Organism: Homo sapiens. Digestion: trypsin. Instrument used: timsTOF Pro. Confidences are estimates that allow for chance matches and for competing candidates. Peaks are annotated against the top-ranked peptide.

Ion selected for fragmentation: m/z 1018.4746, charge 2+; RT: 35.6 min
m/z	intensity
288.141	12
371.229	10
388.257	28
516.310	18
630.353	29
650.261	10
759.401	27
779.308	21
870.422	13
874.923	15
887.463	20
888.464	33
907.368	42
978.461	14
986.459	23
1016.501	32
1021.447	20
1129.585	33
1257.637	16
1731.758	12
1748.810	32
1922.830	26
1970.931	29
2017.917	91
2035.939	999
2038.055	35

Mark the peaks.
y3 388.257
y4 516.310
y5 630.353
y6 759.401
y7 887.463
y8 1016.501
y9 1129.585
y10 1257.637
y14 1748.810
y14++ 874.923
y15 1922.830
b2 288.141
b5 650.261
b6 779.308
b7 907.368
y3-NH3 371.229
y7-NH3 870.422
y14-NH3 1731.758
precursor 2035.939

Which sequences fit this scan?
1. LC[+71.0371]SQM[+15.9949]EQLEQENQQLK 99%

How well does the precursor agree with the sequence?
The mass error is -0.2 ppm, as the calculated m/z is 1018.4748.

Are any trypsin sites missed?
None present.

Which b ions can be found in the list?
b2, b5, b6 and b7.